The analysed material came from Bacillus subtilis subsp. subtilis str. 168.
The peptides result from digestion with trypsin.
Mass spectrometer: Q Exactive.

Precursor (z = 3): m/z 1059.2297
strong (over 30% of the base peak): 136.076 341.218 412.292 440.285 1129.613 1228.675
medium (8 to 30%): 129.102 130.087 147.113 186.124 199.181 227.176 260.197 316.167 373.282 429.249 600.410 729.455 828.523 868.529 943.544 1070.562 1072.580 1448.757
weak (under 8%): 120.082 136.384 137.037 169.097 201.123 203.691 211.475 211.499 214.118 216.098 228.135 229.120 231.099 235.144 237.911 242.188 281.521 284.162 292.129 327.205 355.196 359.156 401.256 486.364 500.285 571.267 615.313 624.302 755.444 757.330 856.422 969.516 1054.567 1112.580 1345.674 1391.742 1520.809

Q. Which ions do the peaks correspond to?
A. 147.113 (y1 +K), 260.197 (y2 +L), 373.282 (y3 +L), 486.364 (y4 +I), 600.410 (y5 +N), 729.455 (y6 +E), 828.523 (y7 +V), 943.544 (y8 +D), 1072.580 (y9 +E), 1129.613 (y10 +G), 1228.675 (y11 +V), 1391.742 (y12 +Y), 1448.757 (y13 +G), 227.176 (b2 +IL), 341.218 (b3 +N), 440.285 (b4 +V), 755.444 (b7 +PFA), 868.529 (b8 +I), 129.102 (y1-H2O), 130.087 (y1-NH3), 242.188 (y2-H2O), 1054.567 (y9-H2O), 1112.580 (y10-NH3), 199.181 (a2), 412.292 (a4), 186.124 (int(NV-CO)), 201.123 (int(SL)), 214.118 (int(NV)), 228.135 (int(LN)), 229.120 (int(VE)), 231.099 (int(TE)), 292.129 (int(AGY)), 316.167 (int(PFA)), 327.205 (int(LNV)), 359.156 (int(ADAT)), 429.249 (int(PFAI)), 500.285 (int(PFAIA)), 615.313 (int(PFAIAD)), 120.082 (immonium F), 136.076 (immonium Y)

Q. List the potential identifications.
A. ILNVPFAIADATSLTEAGYVGEDVENILLK - 99%

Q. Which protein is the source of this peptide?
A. ATP-dependent Clp protease ATP-binding subunit ClpX (clpX, P50866), residues 132 to 161.

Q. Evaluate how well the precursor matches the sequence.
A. The m/z should be 1059.2306 in theory, so the error is -0.9 ppm.